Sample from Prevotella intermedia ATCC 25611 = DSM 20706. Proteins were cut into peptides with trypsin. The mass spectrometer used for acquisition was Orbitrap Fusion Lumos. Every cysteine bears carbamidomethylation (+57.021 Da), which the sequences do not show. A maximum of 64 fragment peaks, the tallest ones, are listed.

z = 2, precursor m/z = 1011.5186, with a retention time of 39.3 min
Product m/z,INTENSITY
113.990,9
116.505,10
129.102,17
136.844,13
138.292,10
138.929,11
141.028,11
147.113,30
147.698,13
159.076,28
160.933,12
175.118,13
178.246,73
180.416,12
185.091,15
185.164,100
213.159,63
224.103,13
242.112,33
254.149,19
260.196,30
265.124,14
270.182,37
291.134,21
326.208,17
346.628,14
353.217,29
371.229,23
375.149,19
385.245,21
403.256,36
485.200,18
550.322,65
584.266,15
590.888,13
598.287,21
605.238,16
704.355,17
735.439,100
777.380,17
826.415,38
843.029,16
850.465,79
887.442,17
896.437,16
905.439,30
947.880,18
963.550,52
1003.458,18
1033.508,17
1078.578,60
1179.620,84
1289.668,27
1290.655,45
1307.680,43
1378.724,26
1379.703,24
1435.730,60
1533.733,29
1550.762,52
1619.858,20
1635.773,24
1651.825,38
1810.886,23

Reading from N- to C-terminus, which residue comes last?
K = lysine.

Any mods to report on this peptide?
Yes, the peptide bears methylation on E17.

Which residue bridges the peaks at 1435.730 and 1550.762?
The gap comes to 115.032. The residue that fits is aspartate (D), residue mass 115.027.

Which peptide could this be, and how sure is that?
VLGTTDGAQTDLDGKFE[Methyl]LK (0.90)

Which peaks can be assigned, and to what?
129.102 y1-H2O | 147.113 y1 | 159.076 GT internal | 185.164 a2 | 213.159 b2 | 260.196 y2 | 270.182 b3 | 291.134 FE[Methyl] internal | 353.217 b4-H2O | 371.229 b4 | 375.149 GTTD internal | 385.245 y3-H2O | 403.256 y3 | 550.322 y4 | 735.439 y6 | 826.415 y15²⁺ | 850.465 y7 | 896.437 y17-H2O²⁺ | 905.439 y17²⁺ | 963.550 y8 | 1078.578 y9 | 1179.620 y10 | 1289.668 y11-H2O | 1290.655 y11-NH3 | 1307.680 y11 | 1378.724 y12 | 1435.730 y13 | 1533.733 y14-NH3 | 1550.762 y14 | 1651.825 y15

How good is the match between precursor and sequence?
The computed m/z is 1011.5231; the error is therefore -4.5 ppm.

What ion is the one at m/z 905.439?
The annotation at m/z 905.439 is y17²⁺, which stands for the last 17 residues (GTTDGAQTDLDGKFELK), charge 2+.

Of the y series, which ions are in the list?
y1, y2, y3, y4, y6, y7, y8, y9, y10, y11, y12, y13, y14, y15 and y17.

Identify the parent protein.
TonB-dependent receptor plug domain protein/RagA protein (PIOMA14_I_1589, A0A0S3UKS1), residues 49 to 67 (shared; other genes: 13).